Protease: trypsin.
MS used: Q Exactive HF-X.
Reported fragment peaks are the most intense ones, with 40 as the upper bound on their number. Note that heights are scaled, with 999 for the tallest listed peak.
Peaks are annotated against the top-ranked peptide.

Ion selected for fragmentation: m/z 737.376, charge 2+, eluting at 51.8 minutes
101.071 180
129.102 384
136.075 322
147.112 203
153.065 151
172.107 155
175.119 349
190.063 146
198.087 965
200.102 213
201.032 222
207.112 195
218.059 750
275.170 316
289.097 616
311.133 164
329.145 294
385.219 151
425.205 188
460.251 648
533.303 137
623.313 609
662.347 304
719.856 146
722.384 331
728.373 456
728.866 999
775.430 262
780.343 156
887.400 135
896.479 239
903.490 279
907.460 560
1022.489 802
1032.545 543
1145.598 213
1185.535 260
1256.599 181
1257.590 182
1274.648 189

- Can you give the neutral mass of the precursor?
  Result 1472.737 Da; calc: (m/z − 1.00728) × 2.

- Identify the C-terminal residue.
  That is arginine (R).

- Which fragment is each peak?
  [(728.866, "precursor-NH3^2"), (1032.545, "y8"), (728.373, "precursor-H2O^2"), (175.119, "y1"), (662.347, "y5"), (329.145, "b3"), (903.490, "y7"), (775.430, "y6"), (200.102, "b2"), (1145.598, "y9"), (1274.648, "y10"), (425.205, "b4-NH3"), (101.071, "a1"), (311.133, "b3-H2O"), (172.107, "a2"), (533.303, "y4")]

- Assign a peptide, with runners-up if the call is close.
  1) QAEIEQIEKTER [90%]

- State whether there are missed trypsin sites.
  It contains 1, located after K9.

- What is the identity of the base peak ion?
  What appears at m/z 728.866 is precursor-NH3^2, namely the whole peptide after loss of ammonia.